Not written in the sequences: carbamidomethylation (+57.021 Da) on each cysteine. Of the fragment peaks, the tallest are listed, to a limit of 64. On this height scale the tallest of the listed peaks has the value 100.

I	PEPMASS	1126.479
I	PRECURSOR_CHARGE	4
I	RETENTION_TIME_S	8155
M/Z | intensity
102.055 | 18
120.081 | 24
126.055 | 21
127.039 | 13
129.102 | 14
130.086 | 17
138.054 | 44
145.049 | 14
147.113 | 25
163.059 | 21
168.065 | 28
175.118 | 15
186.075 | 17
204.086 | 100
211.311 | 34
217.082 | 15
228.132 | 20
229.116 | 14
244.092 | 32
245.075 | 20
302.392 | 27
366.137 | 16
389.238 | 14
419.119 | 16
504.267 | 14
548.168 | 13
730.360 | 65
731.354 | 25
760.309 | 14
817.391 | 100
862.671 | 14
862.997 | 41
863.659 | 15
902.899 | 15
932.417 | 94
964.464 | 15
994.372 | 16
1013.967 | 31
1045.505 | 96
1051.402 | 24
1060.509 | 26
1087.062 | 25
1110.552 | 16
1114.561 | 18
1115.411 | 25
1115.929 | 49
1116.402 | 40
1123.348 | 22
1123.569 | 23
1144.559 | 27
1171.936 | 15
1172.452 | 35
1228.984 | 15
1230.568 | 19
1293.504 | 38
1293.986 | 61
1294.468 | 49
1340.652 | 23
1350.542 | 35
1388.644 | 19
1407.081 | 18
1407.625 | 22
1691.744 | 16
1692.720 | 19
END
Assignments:
* 147.113 = y1+
* 389.238 = y3+
* 504.267 = y4+
* 730.360 = y6+
* 817.391 = y7+
* 932.417 = y8+
* 1045.505 = y9+
* 1144.559 = y10+
* 1388.644 = y12+
* 217.082 = b2+
* 1051.402 = b17++
* 1115.929 = b18++
* 1172.452 = b19++
* 1293.986 = b21++
* 862.997 = b21+++
* 1350.542 = b22++
* 1407.081 = b23++
* 129.102 = y1-H2O+
* 130.086 = y1-NH3+
* 228.132 = LN internal
* 229.116 = EV internal
* 244.092 = NE internal
* 245.075 = EN(deam) internal
* 102.055 = imm E
* 120.081 = imm F
* 731.354 = y6+ iso1
* 1294.468 = b21++ iso1
Best match: SEN(deam)GDSWKEHFCDYTEDELNEILNGMDEVLDSPEDLEK
Match confidence: about even
Alternative assignments: SENGDSWKEHFCDYTEDELNEILN(deam)GMDEVLDSPEDLEK (less likely)
Same sequence; the site is what is uncertain.
Neutral mass: 4501.887 Da

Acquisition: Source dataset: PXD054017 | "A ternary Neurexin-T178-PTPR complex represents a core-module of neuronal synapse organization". The study's record names Mus musculus and Rattus norvegicus. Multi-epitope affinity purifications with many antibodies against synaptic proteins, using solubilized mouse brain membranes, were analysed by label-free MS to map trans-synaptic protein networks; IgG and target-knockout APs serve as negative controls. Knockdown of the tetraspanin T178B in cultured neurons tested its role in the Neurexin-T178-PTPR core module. Recorded for this sample: material: brain membrane fraction; treatment: none (input membranes); method: Q Exactive HF-X, HCD top25. Protease used: trypsin. Fragmentation mode: HCD.